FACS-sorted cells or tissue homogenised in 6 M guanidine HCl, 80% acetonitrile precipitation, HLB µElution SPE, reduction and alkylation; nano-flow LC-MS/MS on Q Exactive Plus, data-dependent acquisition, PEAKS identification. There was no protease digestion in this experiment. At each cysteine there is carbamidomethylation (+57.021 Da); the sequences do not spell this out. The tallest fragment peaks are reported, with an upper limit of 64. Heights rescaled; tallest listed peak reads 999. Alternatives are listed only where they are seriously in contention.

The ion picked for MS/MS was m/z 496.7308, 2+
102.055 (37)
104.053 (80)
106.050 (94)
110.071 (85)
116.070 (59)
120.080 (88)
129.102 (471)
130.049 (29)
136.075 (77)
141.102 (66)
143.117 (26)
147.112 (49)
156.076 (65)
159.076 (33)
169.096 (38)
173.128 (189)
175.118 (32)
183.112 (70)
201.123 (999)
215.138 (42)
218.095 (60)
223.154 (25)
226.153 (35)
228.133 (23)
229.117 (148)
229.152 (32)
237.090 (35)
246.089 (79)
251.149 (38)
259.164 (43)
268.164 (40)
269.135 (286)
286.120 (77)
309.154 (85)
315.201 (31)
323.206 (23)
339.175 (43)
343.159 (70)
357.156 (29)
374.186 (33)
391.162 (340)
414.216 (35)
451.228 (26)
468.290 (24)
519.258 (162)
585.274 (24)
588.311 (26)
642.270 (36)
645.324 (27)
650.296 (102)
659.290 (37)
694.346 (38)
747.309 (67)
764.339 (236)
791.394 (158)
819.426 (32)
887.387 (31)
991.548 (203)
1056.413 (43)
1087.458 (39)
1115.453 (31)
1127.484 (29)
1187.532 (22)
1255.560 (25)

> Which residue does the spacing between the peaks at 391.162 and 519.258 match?
The observed gap, 128.096, agrees with the residue mass of lysine (K), 128.095.

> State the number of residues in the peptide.
It contains 9 residues.

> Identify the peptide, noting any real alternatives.
DLNMKPGMS
ID confidence: high, 99%

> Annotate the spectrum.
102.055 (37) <none>
104.053 (80) <immonium M>
106.050 (94) <y1+>
110.071 (85) <none>
116.070 (59) <none>
120.080 (88) <none>
129.102 (471) <none>
130.049 (29) <none>
136.075 (77) <none>
141.102 (66) <none>
143.117 (26) <none>
147.112 (49) <none>
156.076 (65) <none>
159.076 (33) <none>
169.096 (38) <none>
173.128 (189) <none>
175.118 (32) <none>
183.112 (70) <none>
201.123 (999) <a2+>
215.138 (42) <none>
218.095 (60) <internal-NM-CO>
223.154 (25) <none>
226.153 (35) <internal-KP>
228.133 (23) <internal-LN>
229.117 (148) <b2+>
229.152 (32) <none>
237.090 (35) <y2+>
246.089 (79) <internal-NM>
251.149 (38) <none>
259.164 (43) <none>
268.164 (40) <none>
269.135 (286) <none>
286.120 (77) <internal-PGM>
309.154 (85) <none>
315.201 (31) <none>
323.206 (23) <none>
339.175 (43) <none>
343.159 (70) <b3+>
357.156 (29) <none>
374.186 (33) <internal-NMK>
391.162 (340) <y4+>
414.216 (35) <internal-MKPG>
451.228 (26) <none>
468.290 (24) <none>
519.258 (162) <y5+>
585.274 (24) <none>
588.311 (26) <none>
642.270 (36) <none>
645.324 (27) <none>
650.296 (102) <y6+>
659.290 (37) <none>
694.346 (38) <none>
747.309 (67) <y7-NH3+>
764.339 (236) <y7+>
791.394 (158) <none>
819.426 (32) <none>
887.387 (31) <none>
991.548 (203) <none>
1056.413 (43) <none>
1087.458 (39) <none>
1115.453 (31) <none>
1127.484 (29) <none>
1187.532 (22) <none>
1255.560 (25) <none>

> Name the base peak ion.
mz=201.123; ion=a2+; description=the first 2 residues (DL), charge 1+, minus CO